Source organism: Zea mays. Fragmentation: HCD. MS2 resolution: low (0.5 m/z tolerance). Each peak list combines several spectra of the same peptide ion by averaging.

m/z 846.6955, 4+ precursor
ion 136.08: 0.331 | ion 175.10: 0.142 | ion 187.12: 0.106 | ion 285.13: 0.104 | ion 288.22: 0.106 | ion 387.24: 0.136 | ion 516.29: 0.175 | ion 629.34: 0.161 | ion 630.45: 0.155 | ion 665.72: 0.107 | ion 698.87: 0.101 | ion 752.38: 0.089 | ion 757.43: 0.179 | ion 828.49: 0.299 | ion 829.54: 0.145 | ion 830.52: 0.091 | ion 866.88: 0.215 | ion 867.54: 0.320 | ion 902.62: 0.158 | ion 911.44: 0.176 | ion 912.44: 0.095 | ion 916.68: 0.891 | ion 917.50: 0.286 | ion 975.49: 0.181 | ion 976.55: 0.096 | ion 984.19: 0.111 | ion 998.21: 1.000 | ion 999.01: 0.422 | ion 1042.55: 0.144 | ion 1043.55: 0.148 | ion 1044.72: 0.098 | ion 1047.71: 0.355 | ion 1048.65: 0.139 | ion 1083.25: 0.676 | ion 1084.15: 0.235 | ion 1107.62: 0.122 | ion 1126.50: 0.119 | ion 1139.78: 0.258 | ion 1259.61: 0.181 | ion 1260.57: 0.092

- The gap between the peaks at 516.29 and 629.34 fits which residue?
  A residue mass of 113.08, that of leucine or isoleucine (L/I), matches the observed gap of 113.05.

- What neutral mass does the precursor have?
  Computed: 3382.753 Da. Method: (m/z − 1.00728) × 4.

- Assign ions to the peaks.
  y1+ at 175.10, y2+ at 288.22, y3+ at 387.24, y4+ at 516.29, y5+ at 629.34, y6+ at 757.43, y7+ at 828.49, y8+ at 975.49, b12+ at 1259.61, b14++ at 752.38, b17++ at 866.88, b18++ at 916.68, b19++ at 998.21, b19+++ at 665.72, b20++ at 1047.71, b20+++ at 698.87, b21++ at 1083.25, b22++ at 1139.78, immonium Y at 136.08, y7+ 13C at 829.54, y8+ 13C at 976.55, b12+ 13C at 1260.57

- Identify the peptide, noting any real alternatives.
  STRPQGDLGPLHPFTAGVYVALMM[Oxidation]AQIEVLR, very likely, 90%; STRPQGDLGPLHPFTAGVYVALM[Oxidation]MAQIEVLR, long shot, 10%